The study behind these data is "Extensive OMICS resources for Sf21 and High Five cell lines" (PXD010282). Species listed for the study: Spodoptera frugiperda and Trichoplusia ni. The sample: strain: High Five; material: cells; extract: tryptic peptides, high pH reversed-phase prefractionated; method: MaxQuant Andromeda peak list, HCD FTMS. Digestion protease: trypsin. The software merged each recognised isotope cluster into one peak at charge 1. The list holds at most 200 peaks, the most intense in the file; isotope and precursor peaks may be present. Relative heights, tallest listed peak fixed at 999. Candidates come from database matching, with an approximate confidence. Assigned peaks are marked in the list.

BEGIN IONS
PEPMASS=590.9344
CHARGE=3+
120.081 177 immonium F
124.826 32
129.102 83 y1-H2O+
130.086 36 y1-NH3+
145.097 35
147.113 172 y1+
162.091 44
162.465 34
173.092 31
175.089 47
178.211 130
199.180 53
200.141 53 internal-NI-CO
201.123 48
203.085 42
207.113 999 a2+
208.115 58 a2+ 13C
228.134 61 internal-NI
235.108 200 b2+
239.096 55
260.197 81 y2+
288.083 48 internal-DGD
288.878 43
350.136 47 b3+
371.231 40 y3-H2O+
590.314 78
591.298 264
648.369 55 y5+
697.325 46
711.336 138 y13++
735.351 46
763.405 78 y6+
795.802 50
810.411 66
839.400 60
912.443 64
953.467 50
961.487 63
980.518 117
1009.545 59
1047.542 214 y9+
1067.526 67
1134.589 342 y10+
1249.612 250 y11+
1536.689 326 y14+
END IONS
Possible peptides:
1. SFDGDN(deam)SGNIDKMELK, probability 0.95
Mods: deamidation on N6
Mass error: +2.0 ppm
Matched intensity: 68%
Bond coverage: 9 of 15
Protein match: Programmed cell death protein 6 (LOC113508585, A0A7E5X4V3)
Residues: 86-101
Neutral mass: 1769.781 Da
Residues the ladder does not order: S1-F2, G4-D5, G8-I10, K12-E14